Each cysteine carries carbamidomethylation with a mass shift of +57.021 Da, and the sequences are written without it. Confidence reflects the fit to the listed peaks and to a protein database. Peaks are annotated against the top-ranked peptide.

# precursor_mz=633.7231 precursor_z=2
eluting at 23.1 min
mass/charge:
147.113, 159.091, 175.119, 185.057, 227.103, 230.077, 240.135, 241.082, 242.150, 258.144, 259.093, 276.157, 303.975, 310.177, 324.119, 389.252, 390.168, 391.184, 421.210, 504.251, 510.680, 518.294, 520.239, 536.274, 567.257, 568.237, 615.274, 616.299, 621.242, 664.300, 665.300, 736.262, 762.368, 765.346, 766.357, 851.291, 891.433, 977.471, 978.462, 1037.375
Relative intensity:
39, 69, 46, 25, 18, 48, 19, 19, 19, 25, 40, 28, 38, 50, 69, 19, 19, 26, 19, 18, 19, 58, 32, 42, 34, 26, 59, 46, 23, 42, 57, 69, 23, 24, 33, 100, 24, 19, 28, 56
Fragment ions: 147.113: y1 | 159.091: immonium W | 230.077: b2 | 258.144: y2-H2O | 276.157: y2 | 391.184: y3 | 510.680: y8-NH3^2 | 621.242: y5 | 736.262: y6 | 851.291: y7 | 1037.375: y8
Suggested sequence: DNWDDDDDEK
Est. probability: 99%
Next best: nothing close
Elemental formula: C50H67N13O26 | Calculated monoisotopic mass: 1265.4320 Da | Precursor mass error: -0.3 ppm | Bonds covered: 7 of 9 | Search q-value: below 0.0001 | Protein: Eukaryotic translation initiation factor 3 subunit J (EIF3J, Q0VCU8) | Position in protein: 48-57 | Species: Bos taurus | Precursor neutral mass: 1265.432 Da | Residues the ladder does not order: D1-N2

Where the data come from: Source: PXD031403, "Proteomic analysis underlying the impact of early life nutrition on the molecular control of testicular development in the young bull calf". This one is from Bos taurus. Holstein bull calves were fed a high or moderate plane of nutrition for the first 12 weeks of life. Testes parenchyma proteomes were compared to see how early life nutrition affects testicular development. The protease here was trypsin. The mass spectrometer used was Q Exactive, with HCD as the fragmentation method.